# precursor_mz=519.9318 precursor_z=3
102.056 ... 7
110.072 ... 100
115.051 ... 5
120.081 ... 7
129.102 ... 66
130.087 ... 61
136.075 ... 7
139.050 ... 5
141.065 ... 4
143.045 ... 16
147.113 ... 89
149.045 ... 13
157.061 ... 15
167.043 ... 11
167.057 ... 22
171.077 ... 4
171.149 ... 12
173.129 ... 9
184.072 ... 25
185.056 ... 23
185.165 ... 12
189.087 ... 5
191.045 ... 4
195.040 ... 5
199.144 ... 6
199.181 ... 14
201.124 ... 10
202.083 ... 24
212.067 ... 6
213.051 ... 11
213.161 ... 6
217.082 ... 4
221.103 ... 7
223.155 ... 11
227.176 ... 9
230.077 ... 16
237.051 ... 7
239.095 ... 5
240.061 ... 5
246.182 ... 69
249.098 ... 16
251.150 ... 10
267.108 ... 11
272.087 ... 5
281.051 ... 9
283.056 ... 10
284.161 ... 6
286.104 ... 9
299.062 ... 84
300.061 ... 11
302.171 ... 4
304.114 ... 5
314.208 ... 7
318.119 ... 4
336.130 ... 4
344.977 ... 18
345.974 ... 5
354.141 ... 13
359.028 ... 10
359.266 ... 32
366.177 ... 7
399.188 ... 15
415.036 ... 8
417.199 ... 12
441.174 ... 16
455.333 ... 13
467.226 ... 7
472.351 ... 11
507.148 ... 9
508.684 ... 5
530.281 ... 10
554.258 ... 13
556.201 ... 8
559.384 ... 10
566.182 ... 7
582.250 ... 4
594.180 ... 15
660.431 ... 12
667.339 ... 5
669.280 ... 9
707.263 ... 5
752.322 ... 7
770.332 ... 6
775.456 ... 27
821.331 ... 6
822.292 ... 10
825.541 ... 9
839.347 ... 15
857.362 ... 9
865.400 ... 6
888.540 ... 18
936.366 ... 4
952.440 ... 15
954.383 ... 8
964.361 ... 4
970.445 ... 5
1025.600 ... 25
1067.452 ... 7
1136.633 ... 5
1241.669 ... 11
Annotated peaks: 147.113 [y1], 246.182 [y2], 359.266 [y3], 472.351 [y4], 559.384 [y5], 660.431 [y6], 775.456 [y7], 888.540 [y8], 1025.600 [y9], 1241.669 [y11], 230.077 [b2], 129.102 [y1-H2O], 130.087 [y1-NH3], 1136.633 [y10-H2O], 212.067 [b2-H2O], 213.051 [b2-NH3], 202.083 [a2], 284.161 [internal TSI-H2O], 286.104 [internal SSE-H2O], 302.171 [internal TSI], 304.114 [internal SSE], 314.208 [internal SII], 336.130 [internal SEH-H2O], 354.141 [internal SEH], 366.177 [internal HID], 417.199 [internal IDTS], 441.174 [internal SSEH], 467.226 [internal SEHI], 102.056 [E immonium], 110.072 [H immonium]
Match: NDSSEHIDTSIIVK
Estimated probability: 0.99
Modifications: none
Formula: C65H108N18O26
Share of listed intensity explained: 49%
Cleavages seen: 11 of 13
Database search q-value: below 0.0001
Order not shown by the fragments: N1-D2, S4-E5

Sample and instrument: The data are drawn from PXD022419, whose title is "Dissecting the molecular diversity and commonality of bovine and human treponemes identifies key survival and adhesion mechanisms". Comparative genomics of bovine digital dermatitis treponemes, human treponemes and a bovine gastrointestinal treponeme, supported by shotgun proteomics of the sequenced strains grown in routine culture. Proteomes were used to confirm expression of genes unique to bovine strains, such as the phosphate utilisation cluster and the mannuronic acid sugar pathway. Experimental condition: material: cell pellet. Protease: trypsin. Measured on Q Exactive.